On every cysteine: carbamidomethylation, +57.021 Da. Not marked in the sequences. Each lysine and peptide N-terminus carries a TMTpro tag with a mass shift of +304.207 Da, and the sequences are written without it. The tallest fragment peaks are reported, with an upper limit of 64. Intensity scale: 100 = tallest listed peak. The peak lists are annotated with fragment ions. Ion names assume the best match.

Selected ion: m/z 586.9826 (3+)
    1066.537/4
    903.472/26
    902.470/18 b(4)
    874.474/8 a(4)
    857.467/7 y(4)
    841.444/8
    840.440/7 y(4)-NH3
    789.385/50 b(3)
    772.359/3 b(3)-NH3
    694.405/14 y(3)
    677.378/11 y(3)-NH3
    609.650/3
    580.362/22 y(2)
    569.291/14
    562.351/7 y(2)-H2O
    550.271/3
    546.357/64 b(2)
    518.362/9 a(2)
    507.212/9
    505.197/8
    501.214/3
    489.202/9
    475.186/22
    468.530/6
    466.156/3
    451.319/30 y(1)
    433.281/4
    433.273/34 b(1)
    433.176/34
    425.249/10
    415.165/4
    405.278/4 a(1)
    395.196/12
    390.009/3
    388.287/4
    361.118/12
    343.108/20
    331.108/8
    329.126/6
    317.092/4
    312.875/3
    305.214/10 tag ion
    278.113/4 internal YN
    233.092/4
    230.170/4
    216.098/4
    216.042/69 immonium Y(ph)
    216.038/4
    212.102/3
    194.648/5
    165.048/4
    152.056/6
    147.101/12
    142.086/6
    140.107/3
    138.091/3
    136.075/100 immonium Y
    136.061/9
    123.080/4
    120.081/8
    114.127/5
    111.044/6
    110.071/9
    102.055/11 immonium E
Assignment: QIY[+79.9663]IYNEK 0.99
Elemental formula: C66[13C]14H126N13[15N]4O24P
Intensity explained: 59%
Backbone bonds with an ion: 7 of 7
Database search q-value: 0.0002
Measured neutral mass: 1757.926 Da

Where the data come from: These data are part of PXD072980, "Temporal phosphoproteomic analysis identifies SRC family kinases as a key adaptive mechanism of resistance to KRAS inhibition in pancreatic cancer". The sample originates from Homo sapiens. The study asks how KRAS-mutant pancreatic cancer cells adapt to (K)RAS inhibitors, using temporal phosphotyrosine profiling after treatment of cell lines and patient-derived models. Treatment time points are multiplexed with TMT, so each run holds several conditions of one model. The protein sample was treated with trypsin for digestion. The spectra come from Orbitrap Exploris 480, and fragmentation was by HCD.